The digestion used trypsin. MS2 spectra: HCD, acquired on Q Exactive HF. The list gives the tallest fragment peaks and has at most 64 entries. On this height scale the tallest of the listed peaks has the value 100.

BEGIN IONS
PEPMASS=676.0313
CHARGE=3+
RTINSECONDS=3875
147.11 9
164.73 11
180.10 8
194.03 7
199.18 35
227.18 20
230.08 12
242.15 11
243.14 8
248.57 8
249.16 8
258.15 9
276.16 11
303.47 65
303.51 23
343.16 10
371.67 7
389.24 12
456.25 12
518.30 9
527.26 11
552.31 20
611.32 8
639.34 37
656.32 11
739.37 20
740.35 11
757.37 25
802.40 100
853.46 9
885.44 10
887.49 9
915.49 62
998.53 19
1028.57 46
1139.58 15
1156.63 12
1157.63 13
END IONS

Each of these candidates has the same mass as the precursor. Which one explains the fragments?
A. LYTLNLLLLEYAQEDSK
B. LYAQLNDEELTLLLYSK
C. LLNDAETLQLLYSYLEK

LLNDAETLQLLYSYLEK, option C. Number of matched b and y ions: 1 for A, 1 for B and 14 for C.

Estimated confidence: almost certain, 99%
Peak labels: 802.40 -> y6, 915.49 -> y7, 1028.57 -> y8, 639.34 -> y5, 199.18 -> a2, 757.37 -> b7, 227.18 -> b2, 552.31 -> y4, 739.37 -> b7-18, 998.53 -> b9, 1139.58 -> y9-17, 1157.63 -> y9 iso1, 456.25 -> b4, 1156.63 -> y9, 389.24 -> y3, 230.08 -> int ND, 740.35 -> b7-17, 656.32 -> b6, 276.16 -> y2, 242.15 -> int LQ, 343.16 -> int LND, 518.30 -> int QLLY, 147.11 -> y1, 258.15 -> y2-18, 243.14 -> int LE